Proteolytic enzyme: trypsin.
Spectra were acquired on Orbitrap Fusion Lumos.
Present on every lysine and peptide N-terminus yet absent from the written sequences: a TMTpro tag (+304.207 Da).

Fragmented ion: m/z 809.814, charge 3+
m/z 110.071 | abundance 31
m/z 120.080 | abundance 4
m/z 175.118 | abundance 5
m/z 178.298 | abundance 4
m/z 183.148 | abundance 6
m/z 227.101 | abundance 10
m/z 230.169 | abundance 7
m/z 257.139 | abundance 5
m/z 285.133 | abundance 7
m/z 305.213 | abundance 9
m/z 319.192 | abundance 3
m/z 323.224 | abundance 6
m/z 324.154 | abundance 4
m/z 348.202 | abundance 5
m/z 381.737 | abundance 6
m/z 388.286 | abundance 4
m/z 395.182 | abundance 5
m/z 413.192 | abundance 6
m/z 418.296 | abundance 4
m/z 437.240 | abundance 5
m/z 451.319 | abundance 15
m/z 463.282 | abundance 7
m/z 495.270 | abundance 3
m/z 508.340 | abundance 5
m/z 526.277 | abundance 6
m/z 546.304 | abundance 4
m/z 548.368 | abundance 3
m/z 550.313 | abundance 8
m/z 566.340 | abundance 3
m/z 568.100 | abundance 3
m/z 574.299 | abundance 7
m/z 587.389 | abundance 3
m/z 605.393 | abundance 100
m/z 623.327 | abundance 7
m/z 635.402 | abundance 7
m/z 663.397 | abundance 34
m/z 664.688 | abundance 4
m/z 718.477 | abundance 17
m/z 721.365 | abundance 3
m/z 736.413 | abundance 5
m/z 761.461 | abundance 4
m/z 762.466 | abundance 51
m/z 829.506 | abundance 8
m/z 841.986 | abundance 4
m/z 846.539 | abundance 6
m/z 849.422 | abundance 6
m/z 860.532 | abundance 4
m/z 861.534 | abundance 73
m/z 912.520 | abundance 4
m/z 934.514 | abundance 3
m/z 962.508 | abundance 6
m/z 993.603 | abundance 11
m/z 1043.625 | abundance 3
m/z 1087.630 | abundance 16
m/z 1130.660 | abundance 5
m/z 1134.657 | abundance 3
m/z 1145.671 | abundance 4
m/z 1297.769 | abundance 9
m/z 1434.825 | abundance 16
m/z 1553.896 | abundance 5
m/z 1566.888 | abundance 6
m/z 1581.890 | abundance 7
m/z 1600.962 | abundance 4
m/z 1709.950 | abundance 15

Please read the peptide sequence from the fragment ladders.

The precursor is at m/z 809.814, its charge is 3+, and its neutral mass is 2426.420 Da.

y-ion series, C-terminus onward, starting at 19.018 (water plus a proton):
y1 451.319: +432.301 = K(+304.21)
y2 508.340: +57.021 = G
y3 605.393: +97.053 = P
y4 718.477: +113.084 = L/I
y5 846.539: +128.062 = Q
y6 993.603: +147.064 = F
y7 1130.660: +137.057 = H
y 1566.888: +436.228 = an unassigned stretch
Delta mass, final y ion to intact peptide (MH+): 860.54 = an unassigned stretch

The b ladder begins at 1.007 (a proton) and is read from the N-terminus:
b2 463.282: +462.275 = a gap (could be A + S, or G + T, after taking off the terminal +304.21, in either order)
b3 550.313: +87.031 = S
b4 663.397: +113.084 = L/I
b5 762.466: +99.069 = V
b6 861.534: +99.068 = V
b8 1087.630: +226.096 = a gap (could be E + P, in either order)
b10 1297.769: +210.139 = a gap (could be L/I + P, in either order)
b11 1434.825: +137.056 = H
b12 1581.890: +147.065 = F
b13 1709.950: +128.060 = Q

What the steps support is [gap 462.275]SLVV[gap 226.096][gap 210.139]HFQLPGK; they leave the rest open. L = Leu or Ile.

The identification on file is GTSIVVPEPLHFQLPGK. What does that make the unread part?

The gap of 462.275 is [TMTpro]-GT, calculated 462.276.
The gap of 226.096 is PE, calculated 226.095.
The gap of 210.139 is PL, calculated 210.137.
Whole peptide: calculated 2426.418 Da, measured 2426.420.

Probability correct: 99%
Assignments:
imm(H)	110.071
imm(F)	120.080
int PE	227.101
int HF-CO	257.139
int HF	285.133
whole tag	305.213
int PEP	324.154
int PLH	348.202
int HFQ	413.192
int PEPL	437.240
y1	451.319
b2	463.282
int PLHF	495.270
y2	508.340
int LHFQ	526.277
b3	550.313
int PEPLH	574.299
y3	605.393
int PLHFQ	623.327
a4	635.402
b4	663.397
y4	718.477
int PEPLHF	721.365
int PLHFQL	736.413
b5	762.466
y5-NH3	829.506
y5	846.539
b6	861.534
y6	993.603
b8	1087.630
y7	1130.660
b10	1297.769
b11	1434.825
a12	1553.896
y11	1566.888
b12	1581.890
b13	1709.950